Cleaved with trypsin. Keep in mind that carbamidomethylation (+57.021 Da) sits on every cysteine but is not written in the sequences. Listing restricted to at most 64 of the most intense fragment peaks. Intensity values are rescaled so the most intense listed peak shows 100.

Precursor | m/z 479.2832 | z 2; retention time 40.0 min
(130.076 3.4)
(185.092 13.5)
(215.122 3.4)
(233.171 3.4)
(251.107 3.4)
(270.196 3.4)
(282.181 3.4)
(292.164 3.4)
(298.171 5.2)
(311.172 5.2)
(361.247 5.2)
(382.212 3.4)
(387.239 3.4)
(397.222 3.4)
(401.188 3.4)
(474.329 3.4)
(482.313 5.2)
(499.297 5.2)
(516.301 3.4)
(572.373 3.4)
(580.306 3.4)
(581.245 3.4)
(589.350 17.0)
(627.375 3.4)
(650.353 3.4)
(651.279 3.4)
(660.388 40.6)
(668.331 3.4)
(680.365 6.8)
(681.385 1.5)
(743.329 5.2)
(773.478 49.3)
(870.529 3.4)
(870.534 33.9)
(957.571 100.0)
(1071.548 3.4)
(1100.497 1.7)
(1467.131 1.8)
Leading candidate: SPLADLTLK, probability 0.99
Calculated monoisotopic mass: 956.5542 Da; Error: -2.5 ppm; Intensity explained: 41%; Bonds covered: 6 of 8; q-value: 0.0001
Annotation:
(130.076 3.4) ?
(185.092 13.5) b2+
(215.122 3.4) ?
(233.171 3.4) ?
(251.107 3.4) ?
(270.196 3.4) ?
(282.181 3.4) internal PLA
(292.164 3.4) ?
(298.171 5.2) b3+
(311.172 5.2) ?
(361.247 5.2) y3+
(382.212 3.4) ?
(387.239 3.4) y7++
(397.222 3.4) ?
(401.188 3.4) ?
(474.329 3.4) y4+
(482.313 5.2) ?
(499.297 5.2) ?
(516.301 3.4) ?
(572.373 3.4) ?
(580.306 3.4) ?
(581.245 3.4) ?
(589.350 17.0) y5+
(627.375 3.4) ?
(650.353 3.4) ?
(651.279 3.4) ?
(660.388 40.6) y6+
(668.331 3.4) ?
(680.365 6.8) b7-H2O+
(681.385 1.5) ?
(743.329 5.2) ?
(773.478 49.3) y7+
(870.529 3.4) y8+
(870.534 33.9) ?
(957.571 100.0) ?
(1071.548 3.4) ?
(1100.497 1.7) ?
(1467.131 1.8) ?